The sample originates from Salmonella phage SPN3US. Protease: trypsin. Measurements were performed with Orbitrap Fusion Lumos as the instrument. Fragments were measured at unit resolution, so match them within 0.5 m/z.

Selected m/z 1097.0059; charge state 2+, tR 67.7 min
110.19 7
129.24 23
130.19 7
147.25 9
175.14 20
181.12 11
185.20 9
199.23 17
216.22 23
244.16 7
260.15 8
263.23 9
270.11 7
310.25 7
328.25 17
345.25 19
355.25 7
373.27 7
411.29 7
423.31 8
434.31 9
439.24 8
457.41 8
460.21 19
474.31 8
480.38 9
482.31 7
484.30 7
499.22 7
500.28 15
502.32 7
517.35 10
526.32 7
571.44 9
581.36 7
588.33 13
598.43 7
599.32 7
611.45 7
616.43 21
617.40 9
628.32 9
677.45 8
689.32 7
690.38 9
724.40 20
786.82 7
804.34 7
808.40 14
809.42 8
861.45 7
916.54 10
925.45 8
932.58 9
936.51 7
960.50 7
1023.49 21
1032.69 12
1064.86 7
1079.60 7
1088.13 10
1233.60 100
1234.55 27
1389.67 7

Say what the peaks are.
y1+ +R at 175.14, y3+ +QM at 434.31, y5+ +NE at 677.45, y6+ +M at 808.40, y7+ +Q at 936.51, y8+ +S at 1023.49, y10+ +PL at 1233.60, y12+ +GV at 1389.67, b2+ +SQ at 216.22, b3+ +E at 345.25, b6+ +PTF at 690.38, b7+ +N at 804.34, b8+ +G at 861.45, b9+ +V at 960.50, b2-NH3+ at 199.23, b3-NH3+ at 328.25, b5-NH3+ at 526.32, precursor-H2O++ at 1088.13, y6+ iso1 at 809.42, y10+ iso1 at 1234.55

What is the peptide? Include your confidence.
SQEPTFNGVPLSQMNEQMR
Reliability: near certain, 99%

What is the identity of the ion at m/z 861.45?
Assignment for m/z 861.45: b8+, i.e. the first 8 residues (SQEPTFNG), charge 1+.

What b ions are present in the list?
b2, b3, b6, b7, b8 and b9.

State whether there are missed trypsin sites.
Count: 0.